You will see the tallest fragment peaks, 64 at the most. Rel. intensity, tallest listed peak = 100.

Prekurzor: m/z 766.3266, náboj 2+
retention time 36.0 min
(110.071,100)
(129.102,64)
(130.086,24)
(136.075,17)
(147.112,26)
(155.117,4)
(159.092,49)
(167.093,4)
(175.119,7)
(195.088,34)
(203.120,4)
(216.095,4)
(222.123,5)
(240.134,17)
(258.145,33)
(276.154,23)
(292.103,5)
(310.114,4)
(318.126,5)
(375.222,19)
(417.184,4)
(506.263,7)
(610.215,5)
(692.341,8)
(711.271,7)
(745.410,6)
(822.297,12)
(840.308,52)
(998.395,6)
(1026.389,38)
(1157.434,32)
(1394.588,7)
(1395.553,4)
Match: HGDGENTEWMVEK [99%]
Formula: C64H94N18O24S | Calculated monoisotopic mass: 1530.6409 Da | Mass error: -1.5 ppm | Explained intensity: 89% | Protein match: Lipoxygenase domain-containing protein (DPMN_013206, A0A9D4S276) | Precursor neutral mass: 1530.639 Da
Fragment annotation:
| m/z | ion |
|---|---|
| 110.071 | immonium H |
| 129.102 | y1-H2O |
| 130.086 | y1-NH3 |
| 147.112 | y1 |
| 159.092 | immonium W |
| 167.093 | a2 |
| 195.088 | b2 |
| 216.095 | int NT |
| 258.145 | y2-H2O |
| 276.154 | y2 |
| 292.103 | b3-H2O |
| 310.114 | b3 |
| 318.126 | int WM |
| 375.222 | y3 |
| 506.263 | y4 |
| 610.215 | b6 |
| 692.341 | y5 |
| 711.271 | b7 |
| 822.297 | b8-H2O |
| 840.308 | b8 |
| 998.395 | a9 |
| 1026.389 | b9 |
| 1157.434 | b10 |
| 1394.588 | y12 |

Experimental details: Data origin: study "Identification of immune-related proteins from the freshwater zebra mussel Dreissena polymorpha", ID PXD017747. The sample was taken from Dreissena polymorpha. Peptides were produced with trypsin as the protease. Data acquired on Q Exactive HF.